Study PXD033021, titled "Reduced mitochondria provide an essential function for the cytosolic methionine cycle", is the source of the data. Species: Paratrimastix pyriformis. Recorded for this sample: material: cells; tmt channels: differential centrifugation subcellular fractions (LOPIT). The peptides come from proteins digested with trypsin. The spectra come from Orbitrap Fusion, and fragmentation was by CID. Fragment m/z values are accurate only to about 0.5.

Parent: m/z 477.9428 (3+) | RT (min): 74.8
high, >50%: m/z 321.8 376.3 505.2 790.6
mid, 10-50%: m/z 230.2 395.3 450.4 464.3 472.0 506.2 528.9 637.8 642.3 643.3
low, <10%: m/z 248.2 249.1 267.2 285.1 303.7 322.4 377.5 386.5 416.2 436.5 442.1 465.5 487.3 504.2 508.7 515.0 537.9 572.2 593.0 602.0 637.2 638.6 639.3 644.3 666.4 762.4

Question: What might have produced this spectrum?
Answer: (tmt)-WVGAFHEK(tmt) [high]

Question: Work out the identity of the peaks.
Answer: 376.3 y1, 505.2 y2, 642.3 y3, 395.3 y4^2+, 508.7 y7^2+, 416.2 b1, 572.2 b3, 643.3 b4, 322.4 b4^2+, 464.3 b6^2+, 528.9 b7^2+, 450.4 y6-H2O^2+, 472.0 precursor-H2O^3+, 377.5 y1 isotope, 506.2 y2 isotope, 644.3 b4 isotope